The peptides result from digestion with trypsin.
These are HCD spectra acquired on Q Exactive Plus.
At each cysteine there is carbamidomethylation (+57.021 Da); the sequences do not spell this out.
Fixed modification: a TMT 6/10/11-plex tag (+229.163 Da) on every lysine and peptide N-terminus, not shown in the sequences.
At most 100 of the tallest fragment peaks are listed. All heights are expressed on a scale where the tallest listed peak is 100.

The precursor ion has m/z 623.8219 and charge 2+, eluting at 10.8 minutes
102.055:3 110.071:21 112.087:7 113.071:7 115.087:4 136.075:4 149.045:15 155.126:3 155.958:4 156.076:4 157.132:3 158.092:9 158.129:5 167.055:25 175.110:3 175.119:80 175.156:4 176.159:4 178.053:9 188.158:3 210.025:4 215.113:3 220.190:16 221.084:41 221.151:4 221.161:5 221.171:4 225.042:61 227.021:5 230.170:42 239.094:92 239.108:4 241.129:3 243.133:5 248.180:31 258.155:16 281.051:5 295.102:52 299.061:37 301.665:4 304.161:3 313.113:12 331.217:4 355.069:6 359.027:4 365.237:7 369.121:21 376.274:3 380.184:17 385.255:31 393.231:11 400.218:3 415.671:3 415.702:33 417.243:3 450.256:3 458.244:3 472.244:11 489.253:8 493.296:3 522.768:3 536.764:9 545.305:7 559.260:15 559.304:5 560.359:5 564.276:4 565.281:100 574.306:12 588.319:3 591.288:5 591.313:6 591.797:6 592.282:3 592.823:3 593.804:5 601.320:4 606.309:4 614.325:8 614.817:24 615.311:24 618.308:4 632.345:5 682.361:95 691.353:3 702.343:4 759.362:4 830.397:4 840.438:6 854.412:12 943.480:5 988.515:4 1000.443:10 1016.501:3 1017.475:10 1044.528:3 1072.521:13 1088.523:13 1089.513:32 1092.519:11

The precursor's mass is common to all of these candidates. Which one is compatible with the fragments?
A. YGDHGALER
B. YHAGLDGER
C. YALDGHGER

YGDHGALER, choice A.

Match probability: 99%
Fragment annotation: imm. E 102.055, imm. H 110.071, imm. R-NH3 112.087, imm. Y 136.075, y1-NH3+ 158.092, y1+ 175.119, cleaved tag 230.170, y2+ 304.161, a1+ 365.237, b5++ 380.184, b1+ 393.231, y3-NH3+ 400.218, b6++ 415.702, y3+ 417.243, b2+ 450.256, b7++ 472.244, b8++ 536.764, y5+ 545.305, b3+ 565.281, precursor-H2O++ 614.817, precursor-NH3++ 615.311, y6+ 682.361, b4+ 702.343, b5+ 759.362, b6+ 830.397, y8+ 854.412, b7+ 943.480, a8+ 1044.528, b8+ 1072.521